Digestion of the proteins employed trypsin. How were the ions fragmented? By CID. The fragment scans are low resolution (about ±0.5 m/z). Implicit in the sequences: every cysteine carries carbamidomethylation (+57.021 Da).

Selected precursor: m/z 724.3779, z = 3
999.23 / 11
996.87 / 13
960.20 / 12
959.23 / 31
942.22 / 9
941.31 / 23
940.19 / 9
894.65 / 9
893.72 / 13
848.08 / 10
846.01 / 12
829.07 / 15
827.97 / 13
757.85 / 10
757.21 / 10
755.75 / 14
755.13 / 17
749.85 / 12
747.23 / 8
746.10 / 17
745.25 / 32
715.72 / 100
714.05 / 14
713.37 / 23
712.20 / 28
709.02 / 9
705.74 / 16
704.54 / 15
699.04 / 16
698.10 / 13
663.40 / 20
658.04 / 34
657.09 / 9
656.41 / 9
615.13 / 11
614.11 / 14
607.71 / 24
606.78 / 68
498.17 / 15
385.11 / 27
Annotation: y3 = 385.11, y4 = 498.17, y5 = 658.04, y6 = 745.25, y10 2+ = 606.78, y11 2+ = 663.40, b9 = 959.23, b12 2+ = 657.09, b13 2+ = 714.05, b14 2+ = 757.21, b16 2+ = 893.72, b9-H2O = 941.31, y6 isotope = 746.10, b9-H2O isotope = 942.22, b9 isotope = 960.20
ID: ESIDSSQVIPAWLSCLPIR 0.90
PTMs: only the fixed ones | Formula: C96H155N25O30S | Precursor error: +1.2 ppm | Matched intensity: 44% | Cleavages seen: 7 of 18 | Order not shown by the fragments: E1-V8, P10-W12, P17-R19